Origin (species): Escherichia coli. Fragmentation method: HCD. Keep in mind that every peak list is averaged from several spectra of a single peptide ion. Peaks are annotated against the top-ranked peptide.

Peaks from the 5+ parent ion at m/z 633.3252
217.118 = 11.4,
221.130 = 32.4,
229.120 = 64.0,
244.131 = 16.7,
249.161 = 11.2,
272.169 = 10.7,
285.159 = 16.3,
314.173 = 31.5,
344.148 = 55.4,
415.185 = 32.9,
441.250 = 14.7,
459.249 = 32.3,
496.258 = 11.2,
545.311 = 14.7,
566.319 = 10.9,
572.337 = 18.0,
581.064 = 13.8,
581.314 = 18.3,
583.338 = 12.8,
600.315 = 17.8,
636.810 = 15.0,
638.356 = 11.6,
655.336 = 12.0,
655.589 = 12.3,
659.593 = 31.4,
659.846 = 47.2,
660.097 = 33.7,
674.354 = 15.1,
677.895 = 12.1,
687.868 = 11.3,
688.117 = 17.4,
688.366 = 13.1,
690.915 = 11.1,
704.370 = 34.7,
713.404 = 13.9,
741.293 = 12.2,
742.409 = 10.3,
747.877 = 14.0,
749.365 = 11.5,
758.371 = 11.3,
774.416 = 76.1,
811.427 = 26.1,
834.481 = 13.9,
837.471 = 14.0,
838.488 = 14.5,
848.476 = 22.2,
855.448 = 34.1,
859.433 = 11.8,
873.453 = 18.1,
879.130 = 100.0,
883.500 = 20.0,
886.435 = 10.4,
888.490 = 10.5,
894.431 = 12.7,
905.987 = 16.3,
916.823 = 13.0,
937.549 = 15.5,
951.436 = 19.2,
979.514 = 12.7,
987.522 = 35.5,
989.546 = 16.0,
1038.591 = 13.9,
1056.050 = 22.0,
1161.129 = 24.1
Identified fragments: 879.13 [y22+++]; 774.42 [y19+++]; 229.12 [b2]; 344.15 [b3]; 987.52 [y16++]; 704.37 [y17+++]; 855.45 [y21+++]; 415.19 [b4]; 314.17 [internal-EAL]; 1161.13 [y19++]; 848.48 [y14++]; 1056.05 [y17++]; 905.99 [y15++]; 916.82 [y23+++]; 583.34 [y5]; 690.92 [y12++]
Call: DLDAIANEPLHYDWEALRESIKTHGLR - 0.99
PTMs: none
Formula: C140H216N40O44
Calculated monoisotopic mass: 3161.5894 Da
Intensity explained: 43%
Bonds covered: 12 of 26
Order taken from the database: D1-L2, N7-E8, P9-L10, W14-E15, A16-K22, T23-R27